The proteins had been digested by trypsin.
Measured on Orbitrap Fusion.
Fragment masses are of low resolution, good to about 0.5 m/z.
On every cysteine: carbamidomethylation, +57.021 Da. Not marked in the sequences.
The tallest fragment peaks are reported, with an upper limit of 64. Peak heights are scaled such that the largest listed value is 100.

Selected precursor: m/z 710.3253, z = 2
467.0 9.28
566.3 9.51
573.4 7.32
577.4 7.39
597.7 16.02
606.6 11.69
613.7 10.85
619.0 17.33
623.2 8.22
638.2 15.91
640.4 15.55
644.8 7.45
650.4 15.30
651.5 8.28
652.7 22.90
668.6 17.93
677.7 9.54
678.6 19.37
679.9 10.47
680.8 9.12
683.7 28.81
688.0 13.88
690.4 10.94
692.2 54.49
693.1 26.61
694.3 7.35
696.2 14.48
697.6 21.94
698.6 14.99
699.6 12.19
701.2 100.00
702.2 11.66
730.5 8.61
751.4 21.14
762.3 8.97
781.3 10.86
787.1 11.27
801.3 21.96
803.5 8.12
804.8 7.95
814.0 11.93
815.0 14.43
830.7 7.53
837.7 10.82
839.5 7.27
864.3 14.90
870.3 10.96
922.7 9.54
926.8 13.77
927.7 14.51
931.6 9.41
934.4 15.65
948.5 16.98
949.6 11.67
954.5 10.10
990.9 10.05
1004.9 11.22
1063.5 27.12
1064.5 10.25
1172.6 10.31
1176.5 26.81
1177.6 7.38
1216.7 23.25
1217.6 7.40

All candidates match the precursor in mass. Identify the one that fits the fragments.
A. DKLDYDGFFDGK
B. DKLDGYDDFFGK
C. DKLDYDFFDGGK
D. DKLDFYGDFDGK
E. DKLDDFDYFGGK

The peptide is DKLDFYGDFDGK (D). Matches among the b and y ions: 7 for A, 8 for B, 5 for C, 10 for D and 5 for E.

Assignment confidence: 99%
Labelled peaks: y6 = 638.2 | prec-H2O(2+) = 701.2 | y7 = 801.3 | b7 = 839.5 | y8 = 948.5 | y8 isotope = 949.6 | b8 = 954.5 | y9 = 1063.5 | y9 isotope = 1064.5 | y10 = 1176.5 | y10 isotope = 1177.6 | b10 = 1216.7 | b10 isotope = 1217.6